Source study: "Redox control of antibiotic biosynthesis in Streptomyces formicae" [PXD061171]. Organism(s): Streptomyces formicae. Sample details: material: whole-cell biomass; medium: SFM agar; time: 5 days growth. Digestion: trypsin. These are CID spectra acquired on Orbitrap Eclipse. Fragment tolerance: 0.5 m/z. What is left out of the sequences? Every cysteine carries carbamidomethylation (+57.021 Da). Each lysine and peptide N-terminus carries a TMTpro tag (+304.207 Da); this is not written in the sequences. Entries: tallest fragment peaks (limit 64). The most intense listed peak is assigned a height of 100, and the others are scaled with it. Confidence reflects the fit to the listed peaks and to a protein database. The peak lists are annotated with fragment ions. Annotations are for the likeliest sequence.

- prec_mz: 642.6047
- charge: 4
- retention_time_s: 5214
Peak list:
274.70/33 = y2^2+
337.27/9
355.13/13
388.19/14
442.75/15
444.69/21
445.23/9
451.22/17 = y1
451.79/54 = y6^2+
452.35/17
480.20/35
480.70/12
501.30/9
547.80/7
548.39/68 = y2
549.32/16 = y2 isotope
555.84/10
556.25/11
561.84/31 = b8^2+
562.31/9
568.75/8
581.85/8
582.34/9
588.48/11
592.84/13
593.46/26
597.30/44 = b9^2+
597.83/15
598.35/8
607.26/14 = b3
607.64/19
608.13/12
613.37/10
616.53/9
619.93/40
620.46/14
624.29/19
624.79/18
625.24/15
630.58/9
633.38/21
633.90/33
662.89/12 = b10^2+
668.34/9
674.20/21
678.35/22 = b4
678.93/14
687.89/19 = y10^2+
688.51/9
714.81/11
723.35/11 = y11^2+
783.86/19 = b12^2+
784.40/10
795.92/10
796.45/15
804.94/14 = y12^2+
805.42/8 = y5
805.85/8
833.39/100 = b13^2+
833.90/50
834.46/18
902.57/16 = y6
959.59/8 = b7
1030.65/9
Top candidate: AACAPLAYAMNQVPLGSPK (99%)
Elemental formula: C102[13C]14H189N25[15N]4O31S2
Calculated mass: 2566.3897 Da
Precursor mass error: +0.0 ppm
Matched intensity: 42%
Cleavages seen: 11 of 18
Organism: Streptomyces formicae
Order taken from the database: A1-C3, P5-A7, N11-Q12, L15-S17